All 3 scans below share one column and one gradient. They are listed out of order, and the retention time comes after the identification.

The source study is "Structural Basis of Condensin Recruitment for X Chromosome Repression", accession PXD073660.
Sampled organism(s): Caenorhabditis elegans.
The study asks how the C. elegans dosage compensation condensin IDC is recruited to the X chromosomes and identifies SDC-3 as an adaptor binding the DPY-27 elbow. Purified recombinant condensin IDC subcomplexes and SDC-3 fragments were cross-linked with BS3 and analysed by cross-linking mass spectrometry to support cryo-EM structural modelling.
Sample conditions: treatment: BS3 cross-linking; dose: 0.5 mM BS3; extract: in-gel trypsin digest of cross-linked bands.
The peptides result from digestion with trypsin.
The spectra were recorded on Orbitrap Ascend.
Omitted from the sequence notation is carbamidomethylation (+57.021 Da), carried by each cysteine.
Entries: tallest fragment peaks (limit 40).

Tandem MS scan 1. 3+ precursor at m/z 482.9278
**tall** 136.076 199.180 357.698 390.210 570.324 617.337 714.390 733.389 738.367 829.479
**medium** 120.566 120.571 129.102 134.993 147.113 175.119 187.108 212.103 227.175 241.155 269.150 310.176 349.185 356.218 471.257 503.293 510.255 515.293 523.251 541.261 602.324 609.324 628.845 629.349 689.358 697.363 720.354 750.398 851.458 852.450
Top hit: KNLDVYPNISQR (almost certain, 99%)
Matched peaks:
  136.076 Y immonium
  175.119 y1
  349.185 y6-NH3++
  357.698 y6++
  390.210 y3
  471.257 b4
  503.293 y4
  570.324 b5
  617.337 y5
  697.363 y6-NH3
  714.390 y6
  733.389 b6
RT (min): 32.9

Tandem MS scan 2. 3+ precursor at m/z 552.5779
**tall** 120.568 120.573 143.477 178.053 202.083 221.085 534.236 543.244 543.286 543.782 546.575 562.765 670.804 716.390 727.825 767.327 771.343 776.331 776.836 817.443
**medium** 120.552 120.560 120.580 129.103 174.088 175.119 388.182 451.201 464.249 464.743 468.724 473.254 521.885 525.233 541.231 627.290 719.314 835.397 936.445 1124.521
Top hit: NSNSESTTGEENKMK (almost certain, 99%)
Matched peaks:
  129.103 y1-H2O
  174.088 a2
  202.083 b2
  468.724 y8++
  546.575 precursor-H2O+++
  562.765 y10++
  627.290 y11++
  670.804 y12++
  719.314 y13-NH3++
  727.825 y13++
  771.343 y14++
  835.397 y7
  936.445 y8
  1124.521 y10
RT (min): 12.1

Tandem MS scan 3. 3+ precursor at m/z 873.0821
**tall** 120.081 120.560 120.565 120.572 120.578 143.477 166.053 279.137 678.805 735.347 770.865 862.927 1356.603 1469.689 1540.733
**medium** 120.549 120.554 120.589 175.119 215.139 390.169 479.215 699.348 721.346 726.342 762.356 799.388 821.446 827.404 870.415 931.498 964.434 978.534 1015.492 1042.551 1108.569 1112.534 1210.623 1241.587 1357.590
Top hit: NEQDVQRELEDIALAADEVAELM[+15.9949] (almost certain, 99%)
Matched peaks:
  166.053 y1
  215.139 y2-CH4SO
  279.137 y2
  390.169 y3-H2O
  479.215 y4
  678.805 b11++
  726.342 b12-H2O++
  735.347 b12++
  762.356 b13-NH3++
  770.865 b13++
  827.404 b14++
  862.927 b15++
  870.415 b7
  964.434 y9
  1112.534 b9
  1241.587 b10
  1356.603 b11
  1469.689 b12
  1540.733 b13
RT (min): 67.4